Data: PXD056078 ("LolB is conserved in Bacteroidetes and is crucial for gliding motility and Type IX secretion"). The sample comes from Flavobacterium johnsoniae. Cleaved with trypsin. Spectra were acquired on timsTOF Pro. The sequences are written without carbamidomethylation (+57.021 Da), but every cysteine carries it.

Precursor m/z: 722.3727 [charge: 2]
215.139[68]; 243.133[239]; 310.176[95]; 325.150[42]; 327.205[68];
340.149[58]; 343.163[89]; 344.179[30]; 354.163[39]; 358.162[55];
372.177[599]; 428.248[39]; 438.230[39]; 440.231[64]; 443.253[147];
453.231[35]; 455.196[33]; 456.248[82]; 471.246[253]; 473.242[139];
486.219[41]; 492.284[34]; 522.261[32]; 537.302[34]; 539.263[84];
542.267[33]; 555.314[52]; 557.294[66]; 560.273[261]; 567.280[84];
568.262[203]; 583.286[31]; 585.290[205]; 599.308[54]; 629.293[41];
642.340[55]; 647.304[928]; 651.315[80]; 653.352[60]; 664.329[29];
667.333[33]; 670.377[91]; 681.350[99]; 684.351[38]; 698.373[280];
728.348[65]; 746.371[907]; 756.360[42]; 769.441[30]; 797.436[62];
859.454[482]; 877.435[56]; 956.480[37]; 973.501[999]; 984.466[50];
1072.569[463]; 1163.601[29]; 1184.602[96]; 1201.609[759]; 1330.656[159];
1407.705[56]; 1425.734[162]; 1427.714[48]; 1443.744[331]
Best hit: LEEVNLVSSYYK 0.99
Calculated monoisotopic mass: 1442.7293 Da
Error: +1.1 ppm
Explained intensity: 86%
Bonds covered: 10 of 11
Source protein: DUF3570 domain-containing protein (BKM63_16685, A0A1J7BP85)
Order taken from the database: Y11-K12
Annotated peaks:
215.139[68] "a2"; 243.133[239] "b2"; 310.176[95] "y2"; 325.150[42] "internal EVN-18"; 327.205[68] "internal VNL";
340.149[58] "internal EEV-18"; 343.163[89] "internal EVN"; 344.179[30] "a3"; 354.163[39] "b3-18"; 358.162[55] "internal EEV";
372.177[599] "b3"; 428.248[39] "?"; 438.230[39] "?"; 440.231[64] "?"; 443.253[147] "a4";
453.231[35] "b4-18"; 455.196[33] "?"; 456.248[82] "internal EVNL"; 471.246[253] "b4"; 473.242[139] "y3";
486.219[41] "?"; 492.284[34] "?"; 522.261[32] "?"; 537.302[34] "?"; 539.263[84] "?";
542.267[33] "y4-18"; 555.314[52] "?"; 557.294[66] "a5"; 560.273[261] "y4"; 567.280[84] "b5-18";
568.262[203] "b5-17"; 583.286[31] "?"; 585.290[205] "b5"; 599.308[54] "?"; 629.293[41] "y5-18";
642.340[55] "?"; 647.304[928] "y5"; 651.315[80] "?"; 653.352[60] "?"; 664.329[29] "?";
667.333[33] "?"; 670.377[91] "a6"; 681.350[99] "b6-17"; 684.351[38] "?"; 698.373[280] "b6";
728.348[65] "?"; 746.371[907] "y6"; 756.360[42] "?"; 769.441[30] "a7"; 797.436[62] "b7";
859.454[482] "y7"; 877.435[56] "?"; 956.480[37] "y8-17"; 973.501[999] "y8"; 984.466[50] "?";
1072.569[463] "y9"; 1163.601[29] "?"; 1184.602[96] "?"; 1201.609[759] "y10"; 1330.656[159] "y11";
1407.705[56] "?"; 1425.734[162] "?"; 1427.714[48] "?"; 1443.744[331] "precursor"